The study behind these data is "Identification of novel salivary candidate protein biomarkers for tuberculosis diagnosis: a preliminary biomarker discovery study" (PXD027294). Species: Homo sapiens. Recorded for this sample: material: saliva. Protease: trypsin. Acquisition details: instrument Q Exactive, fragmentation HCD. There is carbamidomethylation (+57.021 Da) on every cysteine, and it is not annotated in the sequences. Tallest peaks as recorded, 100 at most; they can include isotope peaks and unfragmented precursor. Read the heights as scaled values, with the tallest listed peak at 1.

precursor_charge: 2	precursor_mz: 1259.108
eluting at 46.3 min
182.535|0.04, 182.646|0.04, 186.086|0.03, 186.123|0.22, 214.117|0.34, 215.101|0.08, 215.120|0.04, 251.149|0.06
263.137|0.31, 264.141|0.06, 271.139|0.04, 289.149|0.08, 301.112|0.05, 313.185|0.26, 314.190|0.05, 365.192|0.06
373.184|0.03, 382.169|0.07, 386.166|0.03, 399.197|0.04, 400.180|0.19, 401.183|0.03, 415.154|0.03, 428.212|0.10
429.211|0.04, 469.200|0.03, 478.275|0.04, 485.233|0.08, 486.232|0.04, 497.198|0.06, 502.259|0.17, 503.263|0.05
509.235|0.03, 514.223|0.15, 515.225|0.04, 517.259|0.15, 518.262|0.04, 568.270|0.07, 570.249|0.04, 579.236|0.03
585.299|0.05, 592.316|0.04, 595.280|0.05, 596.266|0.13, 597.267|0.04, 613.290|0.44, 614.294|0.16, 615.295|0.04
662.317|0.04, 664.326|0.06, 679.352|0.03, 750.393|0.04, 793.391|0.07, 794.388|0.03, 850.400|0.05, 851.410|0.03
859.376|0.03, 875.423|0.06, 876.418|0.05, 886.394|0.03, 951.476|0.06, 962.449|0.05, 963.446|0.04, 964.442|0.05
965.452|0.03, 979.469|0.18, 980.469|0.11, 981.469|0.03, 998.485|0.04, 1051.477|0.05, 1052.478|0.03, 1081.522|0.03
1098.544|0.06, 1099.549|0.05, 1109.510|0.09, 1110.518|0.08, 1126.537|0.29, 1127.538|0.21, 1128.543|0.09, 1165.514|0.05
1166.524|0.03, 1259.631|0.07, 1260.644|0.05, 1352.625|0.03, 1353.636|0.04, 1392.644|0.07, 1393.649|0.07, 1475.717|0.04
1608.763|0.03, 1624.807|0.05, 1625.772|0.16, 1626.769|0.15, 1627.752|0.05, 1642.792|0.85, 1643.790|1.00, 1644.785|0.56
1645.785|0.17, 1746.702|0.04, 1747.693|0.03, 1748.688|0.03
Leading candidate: AALQ(deam)GGGPPYGPPSTWSVSTMDALR (confidence 35%)
Observed mass: 2516.201 Da
Annotation:
y9 979.469
b17 1625.772
b17 isotope 1626.769
y9 isotope 980.469
y7 793.391
y8-17 875.423
y9-17 962.449
y12 1353.636
y9-17 isotope 963.446
b9 750.393
y7 isotope 794.388
y9 2nd isotope 981.469
b17-17 1608.763
b15 1352.625